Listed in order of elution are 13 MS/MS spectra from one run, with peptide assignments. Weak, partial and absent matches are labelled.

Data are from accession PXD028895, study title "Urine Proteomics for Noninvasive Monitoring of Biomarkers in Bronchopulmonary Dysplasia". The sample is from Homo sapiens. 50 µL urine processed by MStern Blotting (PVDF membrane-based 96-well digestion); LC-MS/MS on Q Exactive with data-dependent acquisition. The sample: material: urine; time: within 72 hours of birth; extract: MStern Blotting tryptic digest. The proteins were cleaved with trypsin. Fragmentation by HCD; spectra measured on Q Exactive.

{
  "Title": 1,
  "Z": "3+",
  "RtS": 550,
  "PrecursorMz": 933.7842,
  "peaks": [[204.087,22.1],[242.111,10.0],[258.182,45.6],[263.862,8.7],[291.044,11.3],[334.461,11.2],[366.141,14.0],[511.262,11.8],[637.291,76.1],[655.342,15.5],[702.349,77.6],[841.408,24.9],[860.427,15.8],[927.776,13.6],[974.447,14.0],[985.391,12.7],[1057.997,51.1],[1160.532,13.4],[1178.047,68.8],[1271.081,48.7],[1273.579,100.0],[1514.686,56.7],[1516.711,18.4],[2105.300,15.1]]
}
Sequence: not identified
Observed mass: 2798.331 Da

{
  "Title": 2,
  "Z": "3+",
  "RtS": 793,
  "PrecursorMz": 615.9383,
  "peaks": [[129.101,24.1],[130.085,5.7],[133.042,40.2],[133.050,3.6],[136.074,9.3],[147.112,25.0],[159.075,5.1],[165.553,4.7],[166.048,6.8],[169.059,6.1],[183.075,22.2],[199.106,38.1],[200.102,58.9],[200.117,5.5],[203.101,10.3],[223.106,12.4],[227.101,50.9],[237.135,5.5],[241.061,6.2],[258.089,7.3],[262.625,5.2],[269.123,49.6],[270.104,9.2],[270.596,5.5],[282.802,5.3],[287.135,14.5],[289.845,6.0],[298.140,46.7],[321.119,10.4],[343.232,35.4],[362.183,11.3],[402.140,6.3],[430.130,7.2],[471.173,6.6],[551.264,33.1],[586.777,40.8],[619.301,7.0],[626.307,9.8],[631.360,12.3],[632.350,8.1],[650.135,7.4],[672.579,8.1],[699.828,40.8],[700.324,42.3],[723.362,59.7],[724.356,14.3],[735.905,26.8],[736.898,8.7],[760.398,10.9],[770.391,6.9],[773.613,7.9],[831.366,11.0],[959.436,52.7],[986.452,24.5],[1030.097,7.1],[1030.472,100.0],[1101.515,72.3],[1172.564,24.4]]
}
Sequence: EGTC[Carbamidomethyl]PEAPT[Formyl]DEC[Carbamidomethyl]KPVK 40%
Observed mass: 1844.793 Da
Peaks accounted for: 1101.515 [y9] | 298.140 [internal PEA] | 700.324 [y12^2 iso1] | 586.777 [y10^2] | 699.828 [y12^2] | 133.042 [C(cam) immonium] | 343.232 [y3] | 551.264 [y9^2] | 147.112 [y1] | 986.452 [y8-H2O] | 1172.564 [y10] | 129.101 [y1-H2O] | 631.360 [y5] | 760.398 [y6] | 270.104 [b3-H2O] | 430.130 [b4-H2O] | 471.173 [internal PT[Formyl]DE] | 169.059 [b2-H2O] | 130.085 [y1-NH3] | 159.075 [a2]

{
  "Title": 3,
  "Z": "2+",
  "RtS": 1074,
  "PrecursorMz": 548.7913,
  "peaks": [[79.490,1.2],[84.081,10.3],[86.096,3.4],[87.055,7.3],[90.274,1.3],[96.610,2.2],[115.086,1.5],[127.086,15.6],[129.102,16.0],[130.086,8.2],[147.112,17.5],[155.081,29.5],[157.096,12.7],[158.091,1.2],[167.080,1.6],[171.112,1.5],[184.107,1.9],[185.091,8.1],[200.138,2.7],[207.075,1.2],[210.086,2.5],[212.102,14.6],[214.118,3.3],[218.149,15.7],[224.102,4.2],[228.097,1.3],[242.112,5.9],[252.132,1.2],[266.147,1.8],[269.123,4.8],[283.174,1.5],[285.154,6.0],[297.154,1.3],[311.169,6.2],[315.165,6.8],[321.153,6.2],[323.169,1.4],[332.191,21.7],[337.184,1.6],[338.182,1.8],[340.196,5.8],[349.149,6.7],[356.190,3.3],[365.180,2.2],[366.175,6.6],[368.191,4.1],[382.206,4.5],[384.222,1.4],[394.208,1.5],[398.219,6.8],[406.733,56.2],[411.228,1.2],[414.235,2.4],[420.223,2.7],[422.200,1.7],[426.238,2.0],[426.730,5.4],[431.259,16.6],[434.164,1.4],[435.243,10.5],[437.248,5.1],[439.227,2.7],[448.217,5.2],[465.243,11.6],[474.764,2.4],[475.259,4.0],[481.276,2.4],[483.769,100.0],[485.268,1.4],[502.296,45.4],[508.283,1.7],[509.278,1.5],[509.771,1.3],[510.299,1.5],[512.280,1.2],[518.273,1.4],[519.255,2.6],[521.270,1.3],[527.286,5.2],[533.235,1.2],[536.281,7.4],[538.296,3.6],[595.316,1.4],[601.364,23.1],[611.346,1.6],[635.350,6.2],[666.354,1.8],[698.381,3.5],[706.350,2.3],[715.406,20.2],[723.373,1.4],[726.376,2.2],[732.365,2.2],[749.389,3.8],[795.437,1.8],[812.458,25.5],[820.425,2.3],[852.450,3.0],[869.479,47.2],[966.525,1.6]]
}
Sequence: [Carbamyl]-SPGPNVAVNAK 90%
Calculated mass: 1095.5673 Da
Error: +0.7 ppm
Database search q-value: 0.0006
Protein's organism: Homo sapiens
Observed mass: 1095.568 Da
Peaks accounted for: 483.769 [y10^2] | 406.733 [y8^2] | 869.479 [y9] | 502.296 [y5] | 155.081 [internal PG] | 812.458 [y8] | 601.364 [y6] | 332.191 [y3] | 715.406 [y7] | 147.112 [y1] | 431.259 [y4] | 129.102 [y1-H2O] | 218.149 [y2] | 127.086 [internal PG-CO] | 212.102 [internal PN] | 465.243 [internal PGPNV] | 435.243 [y9^2] | 84.081 [K-NH3 immonium] | 130.086 [y1-NH3] | 536.281 [internal PGPNVA] | 87.055 [N immonium] | 315.165 [y3-NH3] | 398.219 [y8-NH3^2] | 366.175 [internal PGPN] | 311.169 [internal PNV] | 285.154 [internal NVA] | 426.730 [y9-NH3^2] | 269.123 [internal GPN] | 382.206 [internal PNVA] | 368.191 [internal GPNV] | 475.259 [y10-NH3^2] | 698.381 [y7-NH3] | 214.118 [internal NV] | 356.190 [internal AVNA] | 852.450 [y9-NH3] | 200.138 [y2-H2O] | 210.086 [b2-H2O] | 414.235 [y4-NH3] | 481.276 [internal PNVAV] | 184.107 [internal PN-CO] | 795.437 [y8-NH3] | 966.525 [y10] | 171.112 [internal VA] | 384.222 [internal NVAV] | 485.268 [y5-NH3] | 595.316 [internal PNVAVN] | 228.097 [b2] | 252.132 [internal PGP]

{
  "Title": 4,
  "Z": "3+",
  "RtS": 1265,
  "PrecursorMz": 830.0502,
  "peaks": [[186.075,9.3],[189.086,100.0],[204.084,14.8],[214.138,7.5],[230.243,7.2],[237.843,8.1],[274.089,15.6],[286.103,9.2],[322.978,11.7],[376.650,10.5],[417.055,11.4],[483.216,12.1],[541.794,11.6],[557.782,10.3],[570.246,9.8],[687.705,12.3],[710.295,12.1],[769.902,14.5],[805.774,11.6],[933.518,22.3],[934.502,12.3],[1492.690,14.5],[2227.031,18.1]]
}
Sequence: STSTQKDSPLNDM[Oxidation]IQSNDLC[Carbamidomethyl]SK via the M+3 peak 35% or STSTQKDSP[Oxidation]LNDMIQSNDLC[Carbamidomethyl]SK via the M+3 peak 5%
The peaks do not settle the modification site.
Observed mass: 2487.129 Da (M+3 peak)
Peaks accounted for (first sequence): 189.086 [b2]

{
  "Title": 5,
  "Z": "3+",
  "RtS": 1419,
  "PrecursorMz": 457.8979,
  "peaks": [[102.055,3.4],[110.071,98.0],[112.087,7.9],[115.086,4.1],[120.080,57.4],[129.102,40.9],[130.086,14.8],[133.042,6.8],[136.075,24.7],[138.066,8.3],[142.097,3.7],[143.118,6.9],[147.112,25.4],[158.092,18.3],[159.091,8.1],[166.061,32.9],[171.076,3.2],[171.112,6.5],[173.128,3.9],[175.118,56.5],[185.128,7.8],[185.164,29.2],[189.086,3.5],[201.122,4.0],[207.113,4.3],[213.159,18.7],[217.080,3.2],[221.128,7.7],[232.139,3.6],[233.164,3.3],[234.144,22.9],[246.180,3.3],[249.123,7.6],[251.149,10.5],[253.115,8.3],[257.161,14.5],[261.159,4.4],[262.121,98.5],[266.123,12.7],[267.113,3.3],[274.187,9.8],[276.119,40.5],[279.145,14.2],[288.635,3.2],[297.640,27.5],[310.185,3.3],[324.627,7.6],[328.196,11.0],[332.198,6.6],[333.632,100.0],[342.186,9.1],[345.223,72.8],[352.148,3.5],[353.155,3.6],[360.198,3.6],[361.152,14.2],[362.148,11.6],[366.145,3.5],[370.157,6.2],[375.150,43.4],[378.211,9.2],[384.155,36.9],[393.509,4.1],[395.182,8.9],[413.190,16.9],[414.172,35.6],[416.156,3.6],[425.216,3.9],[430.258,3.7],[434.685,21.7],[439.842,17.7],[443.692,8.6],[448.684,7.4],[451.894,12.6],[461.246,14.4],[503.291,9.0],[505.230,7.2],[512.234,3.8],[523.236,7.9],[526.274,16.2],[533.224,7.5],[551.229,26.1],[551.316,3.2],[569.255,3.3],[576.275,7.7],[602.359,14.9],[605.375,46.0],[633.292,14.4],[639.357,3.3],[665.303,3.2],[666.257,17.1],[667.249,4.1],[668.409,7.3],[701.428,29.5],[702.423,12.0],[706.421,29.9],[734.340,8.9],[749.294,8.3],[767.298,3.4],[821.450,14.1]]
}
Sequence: [Formyl]-NRDHDTFLAVR 80%
Observed mass: 1370.672 Da
Peaks accounted for: 333.632 [b5^2] | 110.071 [H immonium] | 345.223 [y3] | 120.080 [F immonium] | 175.118 [y1] | 605.375 [y5] | 375.150 [b6-H2O^2] | 276.119 [b4^2] | 384.155 [b6^2] | 414.172 [b3] | 706.421 [y6] | 551.229 [b4] | 158.092 [y1-NH3] | 666.257 [b5] | 257.161 [y2-NH3] | 821.450 [y7] | 451.894 [prec-H2O^3] | 328.196 [y3-NH3] | 274.187 [y2] | 749.294 [b6-H2O] | 112.087 [R-NH3 immonium] | 523.236 [a4] | 185.128 [internal LA] | 221.128 [internal TF-CO] | 249.123 [internal TF] | 324.627 [b5-H2O^2] | 533.224 [b4-H2O] | 448.684 [b7-H2O^2] | 505.230 [b8-H2O^2] | 143.118 [internal AV-CO] | 332.198 [internal FLA] | 171.112 [internal AV] | 261.159 [internal FL] | 189.086 [internal DT-CO] | 767.298 [b6] | 267.113 [b4-H2O^2] | 233.164 [internal FL-CO] | 217.080 [internal DT]

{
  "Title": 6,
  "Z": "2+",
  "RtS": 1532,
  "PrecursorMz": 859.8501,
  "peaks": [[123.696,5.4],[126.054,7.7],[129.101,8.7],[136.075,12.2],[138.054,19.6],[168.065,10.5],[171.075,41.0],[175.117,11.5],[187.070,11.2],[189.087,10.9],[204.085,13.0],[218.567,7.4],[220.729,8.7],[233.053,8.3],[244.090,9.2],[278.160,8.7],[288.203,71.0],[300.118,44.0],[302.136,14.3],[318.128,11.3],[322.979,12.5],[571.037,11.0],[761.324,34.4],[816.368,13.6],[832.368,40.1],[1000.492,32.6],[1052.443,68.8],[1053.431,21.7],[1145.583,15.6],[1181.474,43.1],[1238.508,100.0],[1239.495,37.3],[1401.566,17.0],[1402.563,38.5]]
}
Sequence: STEYGEGYAC[Carbamidomethyl]D[Dehydrated]TDLR 40% or STEYGEGYAC[Carbamidomethyl]DTD[Dehydrated]LR 40% or STEYGEGYAC[Carbamidomethyl]DT[Dehydrated]DLR 10%
The peaks do not settle the modification site.
Protein's organism: Homo sapiens
Observed mass: 1717.686 Da
Peaks accounted for (first sequence): 1238.508 [y11] | 288.203 [y2] | 1052.443 [y9] | 300.118 [b3-H2O] | 1181.474 [y10] | 171.075 [b2-H2O] | 832.368 [y7] | 761.324 [y6] | 1401.566 [y12] | 136.075 [Y immonium] | 175.117 [y1] | 318.128 [b3] | 187.070 [internal GE] | 189.087 [b2]

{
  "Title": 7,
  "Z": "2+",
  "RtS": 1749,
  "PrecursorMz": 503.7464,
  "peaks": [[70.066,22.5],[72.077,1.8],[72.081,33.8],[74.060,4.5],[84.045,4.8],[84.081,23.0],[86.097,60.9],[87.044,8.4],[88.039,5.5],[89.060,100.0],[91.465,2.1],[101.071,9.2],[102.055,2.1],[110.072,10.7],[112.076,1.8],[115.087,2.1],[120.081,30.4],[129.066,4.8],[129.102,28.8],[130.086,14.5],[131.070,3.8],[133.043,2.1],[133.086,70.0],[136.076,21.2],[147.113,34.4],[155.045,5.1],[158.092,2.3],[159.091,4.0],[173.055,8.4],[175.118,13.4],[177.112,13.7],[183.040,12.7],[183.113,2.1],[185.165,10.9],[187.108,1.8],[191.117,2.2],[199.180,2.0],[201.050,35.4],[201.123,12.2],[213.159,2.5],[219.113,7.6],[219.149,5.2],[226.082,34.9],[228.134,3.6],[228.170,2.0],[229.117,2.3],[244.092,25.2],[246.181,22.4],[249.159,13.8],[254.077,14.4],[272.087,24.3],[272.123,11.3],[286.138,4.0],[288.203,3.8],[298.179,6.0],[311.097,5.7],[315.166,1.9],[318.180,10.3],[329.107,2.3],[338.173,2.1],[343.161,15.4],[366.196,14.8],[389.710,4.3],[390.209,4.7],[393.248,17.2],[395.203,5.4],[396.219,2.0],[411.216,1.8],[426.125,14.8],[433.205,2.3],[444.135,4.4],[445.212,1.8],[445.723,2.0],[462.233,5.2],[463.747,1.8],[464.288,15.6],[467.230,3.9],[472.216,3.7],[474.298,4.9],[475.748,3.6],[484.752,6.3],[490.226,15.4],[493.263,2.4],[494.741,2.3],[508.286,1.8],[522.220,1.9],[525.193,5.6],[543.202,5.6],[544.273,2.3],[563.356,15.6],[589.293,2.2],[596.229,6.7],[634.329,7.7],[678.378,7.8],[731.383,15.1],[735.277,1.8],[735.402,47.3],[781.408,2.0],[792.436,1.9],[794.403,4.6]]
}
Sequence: [Formyl]-DGAGDVAFVK 50%
Observed mass: 1005.478 Da
Peaks accounted for: 735.402 [y7] | 201.050 [b2] | 147.113 [y1] | 72.081 [V immonium] | 120.081 [F immonium] | 129.102 [y1-H2O] | 244.092 [a3] | 272.087 [b3] | 84.081 [K-NH3 immonium] | 246.181 [y2] | 393.248 [y3] | 464.288 [y4] | 563.356 [y5] | 343.161 [internal AGDV] | 426.125 [b5-H2O] | 130.086 [y1-NH3] | 254.077 [b3-H2O] | 183.040 [b2-H2O] | 272.123 [internal GDV] | 318.180 [internal VAF] | 173.055 [a2] | 678.378 [y6] | 596.229 [b7-H2O] | 311.097 [b4-H2O] | 543.202 [b6] | 525.193 [b6-H2O] | 88.039 [D immonium] | 444.135 [b5] | 286.138 [internal DVA] | 433.205 [internal DVAF] | 494.741 [prec-H2O^2] | 329.107 [b4] | 228.170 [y2-H2O]

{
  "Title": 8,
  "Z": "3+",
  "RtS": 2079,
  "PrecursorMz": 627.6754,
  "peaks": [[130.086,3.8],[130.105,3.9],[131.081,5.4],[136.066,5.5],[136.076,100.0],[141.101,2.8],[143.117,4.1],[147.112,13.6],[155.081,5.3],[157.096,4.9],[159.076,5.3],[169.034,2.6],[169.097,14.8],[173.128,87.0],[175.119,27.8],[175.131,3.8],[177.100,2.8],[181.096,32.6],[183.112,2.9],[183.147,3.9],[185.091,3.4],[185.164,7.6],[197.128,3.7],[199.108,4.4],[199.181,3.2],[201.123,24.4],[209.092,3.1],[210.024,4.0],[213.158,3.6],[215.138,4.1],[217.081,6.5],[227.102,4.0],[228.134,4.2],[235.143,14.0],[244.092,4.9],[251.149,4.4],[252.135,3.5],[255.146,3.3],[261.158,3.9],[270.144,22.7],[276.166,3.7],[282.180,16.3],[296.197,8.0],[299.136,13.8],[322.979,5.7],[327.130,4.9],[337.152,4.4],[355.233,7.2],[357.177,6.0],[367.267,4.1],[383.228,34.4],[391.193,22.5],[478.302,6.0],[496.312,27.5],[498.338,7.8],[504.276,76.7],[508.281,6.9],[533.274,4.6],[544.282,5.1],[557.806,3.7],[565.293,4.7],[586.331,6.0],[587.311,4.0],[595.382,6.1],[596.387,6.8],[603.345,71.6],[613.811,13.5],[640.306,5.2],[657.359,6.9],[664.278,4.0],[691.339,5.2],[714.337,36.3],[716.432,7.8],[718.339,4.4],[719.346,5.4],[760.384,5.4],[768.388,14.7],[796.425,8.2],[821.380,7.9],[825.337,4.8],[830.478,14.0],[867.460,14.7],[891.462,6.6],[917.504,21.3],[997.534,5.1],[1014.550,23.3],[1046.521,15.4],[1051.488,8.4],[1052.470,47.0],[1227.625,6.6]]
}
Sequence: VKGPGDLEAPSNLVISER 99%
Calculated mass: 1880.0003 Da
Error: +2.1 ppm
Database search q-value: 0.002
Protein's organism: Homo sapiens
Observed mass: 1880.004 Da
Cleavage: one end was not made by the enzyme
Peaks accounted for: 504.276 [y4] | 603.345 [y5] | 175.119 [y1] | 1014.550 [y9] | 391.193 [y3] | 917.504 [y8] | 867.460 [b9] | 830.478 [y7] | 299.136 [internal PSN] | 796.425 [b8] | 716.432 [y6] | 891.462 [y17^2] | 997.534 [y9-NH3] | 327.130 [internal GPGD] | 183.112 [b4-NH3^2]

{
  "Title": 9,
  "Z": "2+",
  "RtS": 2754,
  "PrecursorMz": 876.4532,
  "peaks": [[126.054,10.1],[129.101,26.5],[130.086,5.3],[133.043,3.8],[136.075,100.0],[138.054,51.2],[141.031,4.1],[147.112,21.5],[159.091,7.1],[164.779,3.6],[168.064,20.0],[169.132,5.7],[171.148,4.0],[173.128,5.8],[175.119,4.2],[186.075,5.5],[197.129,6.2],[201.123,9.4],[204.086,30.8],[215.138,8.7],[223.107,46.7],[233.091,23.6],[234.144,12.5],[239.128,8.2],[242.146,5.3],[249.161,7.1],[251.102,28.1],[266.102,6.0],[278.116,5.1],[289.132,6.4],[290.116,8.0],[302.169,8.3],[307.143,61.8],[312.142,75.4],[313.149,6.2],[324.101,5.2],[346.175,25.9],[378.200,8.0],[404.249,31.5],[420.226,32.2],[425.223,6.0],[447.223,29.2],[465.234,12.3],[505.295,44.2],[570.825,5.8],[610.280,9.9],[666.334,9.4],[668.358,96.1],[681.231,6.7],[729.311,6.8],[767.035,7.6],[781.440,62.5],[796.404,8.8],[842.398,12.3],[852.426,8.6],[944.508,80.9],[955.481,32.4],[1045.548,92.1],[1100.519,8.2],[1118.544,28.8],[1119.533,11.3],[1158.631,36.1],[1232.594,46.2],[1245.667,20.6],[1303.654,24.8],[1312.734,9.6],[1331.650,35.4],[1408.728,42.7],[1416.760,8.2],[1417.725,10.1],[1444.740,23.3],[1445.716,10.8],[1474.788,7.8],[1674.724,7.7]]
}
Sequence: DLGGRDDLLYNVIC[Carbamidomethyl]K via the M+1 peak 90%
Calculated mass: 1749.8720 Da
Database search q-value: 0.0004
Protein's organism: Homo sapiens
Observed mass: 1750.892 Da (M+1 peak)
Peaks accounted for: 136.075 [Y immonium] | 307.143 [y2] | 1232.594 [b11] | 1408.728 [y11] | 1331.650 [b12] | 955.481 [b9] | 420.226 [y3] | 1118.544 [b10] | 129.101 [y1-H2O] | 1303.654 [a12] | 1444.740 [b13] | 147.112 [y1] | 842.398 [b8] | 666.334 [b12^2] | 201.123 [a2] | 796.404 [y6] | 1100.519 [b10-H2O] | 290.116 [y2-NH3] | 729.311 [b7] | 289.132 [y2-H2O] | 130.086 [y1-NH3] | 133.043 [C(cam) immonium]

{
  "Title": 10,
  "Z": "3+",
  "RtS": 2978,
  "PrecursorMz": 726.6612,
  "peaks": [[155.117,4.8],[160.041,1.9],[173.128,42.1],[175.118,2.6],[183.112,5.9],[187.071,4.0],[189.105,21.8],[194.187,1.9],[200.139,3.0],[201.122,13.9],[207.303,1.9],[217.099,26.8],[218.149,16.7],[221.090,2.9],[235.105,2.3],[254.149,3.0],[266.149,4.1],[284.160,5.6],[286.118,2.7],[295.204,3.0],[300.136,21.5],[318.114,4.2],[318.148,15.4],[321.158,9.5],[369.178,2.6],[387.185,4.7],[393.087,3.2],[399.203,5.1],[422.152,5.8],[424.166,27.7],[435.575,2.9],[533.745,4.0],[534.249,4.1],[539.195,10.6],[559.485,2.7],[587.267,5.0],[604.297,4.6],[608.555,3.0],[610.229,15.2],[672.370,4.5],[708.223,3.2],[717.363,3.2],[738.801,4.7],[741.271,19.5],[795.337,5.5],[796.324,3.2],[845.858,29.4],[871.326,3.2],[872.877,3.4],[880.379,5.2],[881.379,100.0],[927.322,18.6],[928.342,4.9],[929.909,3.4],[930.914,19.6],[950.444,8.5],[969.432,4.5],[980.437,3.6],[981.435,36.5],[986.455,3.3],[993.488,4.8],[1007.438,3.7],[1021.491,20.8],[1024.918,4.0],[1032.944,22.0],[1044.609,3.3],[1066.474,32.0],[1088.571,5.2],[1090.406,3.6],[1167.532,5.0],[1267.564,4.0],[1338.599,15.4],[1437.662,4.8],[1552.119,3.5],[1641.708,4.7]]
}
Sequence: LCTVATLRETYGEMADCCAK 99%
Calculated mass: 2176.9625 Da
Error: -0.3 ppm
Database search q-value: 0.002
Protein's organism: Homo sapiens
Observed mass: 2176.962 Da
Peaks accounted for: 881.379 [y16^2] | 981.435 [y18^2] | 845.858 [y15^2] | 424.166 [y4] | 217.099 [b2] | 1032.944 [y19^2] | 189.105 [a2] | 300.136 [b3-H2O] | 930.914 [y17^2] | 741.271 [y7] | 927.322 [y9] | 218.149 [y2] | 318.148 [b3] | 610.229 [y6] | 201.122 [y2-NH3] | 539.195 [y5] | 321.158 [y3] | 795.337 [y14^2] | 1088.571 [b10] | 399.203 [b4-H2O] | 738.801 [y13^2] | 187.071 [internal GE] | 1007.438 [b19-H2O^2] | 1090.406 [y10] | 872.877 [y16-NH3^2] | 393.087 [internal ADCC] | 200.139 [y2-H2O] | 221.090 [internal YG]

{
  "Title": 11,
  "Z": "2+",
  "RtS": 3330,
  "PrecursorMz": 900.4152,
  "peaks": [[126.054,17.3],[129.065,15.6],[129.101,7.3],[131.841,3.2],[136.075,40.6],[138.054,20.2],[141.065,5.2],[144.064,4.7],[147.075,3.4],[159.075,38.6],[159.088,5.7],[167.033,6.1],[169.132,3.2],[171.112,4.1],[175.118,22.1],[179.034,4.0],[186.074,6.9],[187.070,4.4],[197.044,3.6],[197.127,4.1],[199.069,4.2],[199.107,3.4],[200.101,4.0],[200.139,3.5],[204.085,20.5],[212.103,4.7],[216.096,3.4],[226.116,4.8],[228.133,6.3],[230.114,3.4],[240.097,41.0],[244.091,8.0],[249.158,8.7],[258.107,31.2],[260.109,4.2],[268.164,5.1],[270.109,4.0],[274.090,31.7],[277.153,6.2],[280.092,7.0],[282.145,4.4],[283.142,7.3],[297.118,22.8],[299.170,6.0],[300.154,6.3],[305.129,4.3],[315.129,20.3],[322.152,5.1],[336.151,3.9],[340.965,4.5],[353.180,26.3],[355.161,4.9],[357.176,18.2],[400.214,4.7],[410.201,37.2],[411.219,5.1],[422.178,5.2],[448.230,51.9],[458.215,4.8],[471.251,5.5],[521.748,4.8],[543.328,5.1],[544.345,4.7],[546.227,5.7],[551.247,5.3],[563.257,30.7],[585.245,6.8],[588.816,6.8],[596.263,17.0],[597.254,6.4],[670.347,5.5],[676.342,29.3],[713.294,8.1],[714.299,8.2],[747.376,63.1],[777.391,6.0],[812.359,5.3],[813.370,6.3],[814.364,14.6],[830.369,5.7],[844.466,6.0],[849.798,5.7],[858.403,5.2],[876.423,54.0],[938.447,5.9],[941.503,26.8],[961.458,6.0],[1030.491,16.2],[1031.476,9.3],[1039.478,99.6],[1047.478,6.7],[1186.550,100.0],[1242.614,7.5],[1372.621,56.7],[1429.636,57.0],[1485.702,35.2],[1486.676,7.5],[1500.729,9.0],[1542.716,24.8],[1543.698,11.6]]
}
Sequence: EQLGE[Carbamidomethyl]FYEALDC[Carbamidomethyl]LR 75%
Observed mass: 1798.816 Da
Peaks accounted for: 1186.550 [y9] | 1039.478 [y8] | 747.376 [y6] | 1429.636 [y11] | 1372.621 [y10] | 876.423 [y7] | 448.230 [y3] | 240.097 [b2-H2O] | 136.075 [Y immonium] | 410.201 [b4-H2O] | 258.107 [b2] | 563.257 [y4] | 676.342 [y5] | 353.180 [b3-H2O] | 1542.716 [y12] | 175.118 [y1] | 357.176 [internal LGE[Carbamidomethyl]] | 596.263 [b5-H2O] | 244.091 [internal GE[Carbamidomethyl]] | 597.254 [b5-NH3] | 300.154 [internal ALD] | 299.170 [internal QLG] | 546.227 [y4-NH3] | 858.403 [y7-H2O] | 171.112 [internal LG] | 230.114 [a2] | 216.096 [internal GE[Carbamidomethyl]-CO]

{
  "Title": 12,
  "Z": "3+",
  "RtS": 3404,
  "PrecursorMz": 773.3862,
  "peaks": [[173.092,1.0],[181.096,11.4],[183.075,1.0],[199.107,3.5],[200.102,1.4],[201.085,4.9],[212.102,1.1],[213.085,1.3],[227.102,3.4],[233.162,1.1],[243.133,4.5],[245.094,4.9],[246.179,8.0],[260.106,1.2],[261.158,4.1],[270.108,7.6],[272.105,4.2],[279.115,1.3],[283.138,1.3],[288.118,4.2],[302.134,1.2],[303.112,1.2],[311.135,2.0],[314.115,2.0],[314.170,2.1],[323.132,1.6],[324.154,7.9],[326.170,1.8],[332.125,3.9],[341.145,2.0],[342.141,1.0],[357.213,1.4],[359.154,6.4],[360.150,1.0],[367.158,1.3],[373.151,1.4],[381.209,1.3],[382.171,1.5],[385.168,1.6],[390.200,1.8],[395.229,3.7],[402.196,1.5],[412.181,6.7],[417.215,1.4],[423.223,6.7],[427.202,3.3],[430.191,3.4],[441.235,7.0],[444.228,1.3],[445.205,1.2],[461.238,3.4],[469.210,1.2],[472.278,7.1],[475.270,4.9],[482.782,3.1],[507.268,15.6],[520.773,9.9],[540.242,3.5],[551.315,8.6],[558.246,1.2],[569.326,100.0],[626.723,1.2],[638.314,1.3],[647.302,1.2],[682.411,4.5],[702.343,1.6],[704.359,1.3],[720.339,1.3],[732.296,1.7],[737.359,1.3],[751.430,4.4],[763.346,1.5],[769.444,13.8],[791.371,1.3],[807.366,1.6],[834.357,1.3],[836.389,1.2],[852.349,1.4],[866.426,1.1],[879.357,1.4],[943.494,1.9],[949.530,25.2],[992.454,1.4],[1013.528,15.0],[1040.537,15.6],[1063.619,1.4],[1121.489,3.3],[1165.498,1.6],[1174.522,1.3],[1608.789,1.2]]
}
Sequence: unidentified
Observed mass: 2317.137 Da

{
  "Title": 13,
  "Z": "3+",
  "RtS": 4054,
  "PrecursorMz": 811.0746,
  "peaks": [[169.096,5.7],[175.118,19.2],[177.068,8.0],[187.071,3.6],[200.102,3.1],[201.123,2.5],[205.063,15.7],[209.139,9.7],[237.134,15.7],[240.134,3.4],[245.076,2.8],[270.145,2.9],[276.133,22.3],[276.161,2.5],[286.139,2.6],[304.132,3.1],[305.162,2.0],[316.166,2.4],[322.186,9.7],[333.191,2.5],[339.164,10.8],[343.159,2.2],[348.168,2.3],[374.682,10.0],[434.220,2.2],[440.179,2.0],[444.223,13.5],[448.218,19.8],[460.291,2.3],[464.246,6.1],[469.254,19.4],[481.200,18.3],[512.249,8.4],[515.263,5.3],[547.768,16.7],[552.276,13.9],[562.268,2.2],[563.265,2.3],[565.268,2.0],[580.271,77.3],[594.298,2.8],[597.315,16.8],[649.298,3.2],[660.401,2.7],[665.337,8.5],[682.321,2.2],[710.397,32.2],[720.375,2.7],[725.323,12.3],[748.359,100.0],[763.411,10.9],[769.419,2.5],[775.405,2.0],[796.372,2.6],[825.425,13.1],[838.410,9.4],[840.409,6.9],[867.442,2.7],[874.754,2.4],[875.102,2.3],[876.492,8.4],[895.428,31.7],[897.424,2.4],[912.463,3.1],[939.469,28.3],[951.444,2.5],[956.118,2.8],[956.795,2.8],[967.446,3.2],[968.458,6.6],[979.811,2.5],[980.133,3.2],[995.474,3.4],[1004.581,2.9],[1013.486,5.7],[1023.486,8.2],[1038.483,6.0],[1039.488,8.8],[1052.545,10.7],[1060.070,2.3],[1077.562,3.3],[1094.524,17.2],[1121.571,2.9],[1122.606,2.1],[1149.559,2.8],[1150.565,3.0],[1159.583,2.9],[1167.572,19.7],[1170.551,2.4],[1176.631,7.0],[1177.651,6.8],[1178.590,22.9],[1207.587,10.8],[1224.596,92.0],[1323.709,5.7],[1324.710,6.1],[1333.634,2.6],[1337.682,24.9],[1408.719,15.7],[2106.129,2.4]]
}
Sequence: HVEDVPAFQALGS[Formyl]LNDLQFFR 90%
Calculated mass: 2430.1968 Da
Error: +2.1 ppm
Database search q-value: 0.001
Protein's organism: Homo sapiens
Observed mass: 2430.202 Da
Peaks accounted for: 748.359 [b7] | 1224.596 [y10] | 580.271 [b5] | 710.397 [y5] | 895.428 [b8] | 939.469 [y7] | 1337.682 [y11] | 276.133 [internal FQ] | 448.218 [b8^2] | 1167.572 [y9] | 469.254 [y3] | 175.118 [y1] | 481.200 [b4] | 1094.524 [b10] | 597.315 [y4] | 547.768 [b10^2] | 1408.719 [y12] | 237.134 [b2] | 552.276 [a5] | 444.223 [internal PAFQ] | 825.425 [y6] | 339.164 [b6^2] | 1052.545 [y8] | 374.682 [b7^2] | 209.139 [a2] | 322.186 [y2] | 512.249 [b9^2] | 1023.486 [b9] | 169.096 [internal PA] | 515.263 [internal PAFQA] | 200.102 [internal QA] | 1150.565 [y9-H2O iso1] | 245.076 [internal ED] | 1149.559 [y9-H2O] | 286.139 [internal LGS[Formyl]] | 316.166 [internal PAF] | 348.168 [b3-H2O] | 343.159 [internal S[Formyl]LN] | 305.162 [y2-NH3]